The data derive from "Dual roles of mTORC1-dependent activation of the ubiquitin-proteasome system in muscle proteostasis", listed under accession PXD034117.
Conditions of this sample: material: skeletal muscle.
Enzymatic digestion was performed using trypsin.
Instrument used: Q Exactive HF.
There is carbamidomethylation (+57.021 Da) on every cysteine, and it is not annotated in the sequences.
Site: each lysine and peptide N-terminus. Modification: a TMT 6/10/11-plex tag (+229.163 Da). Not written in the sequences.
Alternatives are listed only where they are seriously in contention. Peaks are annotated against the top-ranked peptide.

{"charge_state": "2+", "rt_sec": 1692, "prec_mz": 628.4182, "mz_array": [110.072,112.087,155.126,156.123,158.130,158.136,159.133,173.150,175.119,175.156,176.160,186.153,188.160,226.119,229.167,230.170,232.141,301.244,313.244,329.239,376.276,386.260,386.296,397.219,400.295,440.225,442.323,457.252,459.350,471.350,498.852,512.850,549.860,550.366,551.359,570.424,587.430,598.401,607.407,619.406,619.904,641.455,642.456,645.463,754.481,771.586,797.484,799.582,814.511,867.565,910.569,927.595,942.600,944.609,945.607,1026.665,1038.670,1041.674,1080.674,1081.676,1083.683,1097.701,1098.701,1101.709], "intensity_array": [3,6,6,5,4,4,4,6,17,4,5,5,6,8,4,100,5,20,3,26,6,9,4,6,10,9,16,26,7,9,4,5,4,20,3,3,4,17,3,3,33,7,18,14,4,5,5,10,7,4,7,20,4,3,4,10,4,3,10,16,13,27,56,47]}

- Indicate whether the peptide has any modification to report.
  No modifications to list.

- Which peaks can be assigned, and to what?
  175.119 y1+, 232.141 y2+, 457.252 y4+, 814.511 y5+, 927.595 y6+, 329.239 b1+, 442.323 b2+, 799.582 b3+, 512.850 b5++, 440.225 y4-NH3+, 797.484 y5-NH3+, 910.569 y6-NH3+, 301.244 a1+, 771.586 a3+, 619.406 p-H2O++, 619.904 p-NH3++, 112.087 R-NH3 immonium, 230.170 tag ion

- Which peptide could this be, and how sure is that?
  1) VLKPQGR (0.98)

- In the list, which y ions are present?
  y1, y2, y4, y5 and y6.

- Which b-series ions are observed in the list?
  b1, b2, b3 and b5.

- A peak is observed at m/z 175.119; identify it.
  It is y1+ at m/z 175.119: the last residue (R), charge 1+.